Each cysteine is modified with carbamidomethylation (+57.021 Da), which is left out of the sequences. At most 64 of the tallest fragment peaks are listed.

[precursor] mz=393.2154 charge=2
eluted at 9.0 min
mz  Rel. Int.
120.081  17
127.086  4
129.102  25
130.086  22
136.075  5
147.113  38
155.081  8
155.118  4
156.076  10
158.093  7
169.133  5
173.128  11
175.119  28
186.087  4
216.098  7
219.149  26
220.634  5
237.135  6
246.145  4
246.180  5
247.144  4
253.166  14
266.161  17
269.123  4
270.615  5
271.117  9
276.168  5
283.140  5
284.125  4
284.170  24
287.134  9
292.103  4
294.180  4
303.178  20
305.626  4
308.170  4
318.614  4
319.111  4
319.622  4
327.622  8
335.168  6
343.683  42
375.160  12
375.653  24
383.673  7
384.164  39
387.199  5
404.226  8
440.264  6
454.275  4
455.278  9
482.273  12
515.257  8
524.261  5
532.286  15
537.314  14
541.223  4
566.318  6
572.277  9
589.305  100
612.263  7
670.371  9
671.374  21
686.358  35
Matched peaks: 175.119 y1 +R, 276.168 y2 +T, 404.226 y3 +Q, 532.286 y4 +Q, 589.305 y5 +G, 686.358 y6 +P, 343.683 y6++, 158.093 y1-NH3, 387.199 y3-NH3, 515.257 y4-NH3, 572.277 y5-NH3, 335.168 y6-NH3++, 169.133 a2, 283.140 internal-PGQ
Possible peptides:
- VPGQQTR (prob. 0.99)
Mods: none
Chemical formula: C32H56N12O11
Monoisotopic mass: 784.4192 Da
Matched intensity: 35%
Bonds covered: 6 of 6
Protein's organism: Mus musculus
Observed mass: 784.416 Da

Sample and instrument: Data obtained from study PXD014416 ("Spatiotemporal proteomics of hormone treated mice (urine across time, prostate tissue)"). The sample derives from Mus musculus. Recorded for this sample: material: prostate; treatment: untreated; time: 8 weeks. The peptides result from digestion with trypsin. Spectra were recorded on Q Exactive using HCD fragmentation.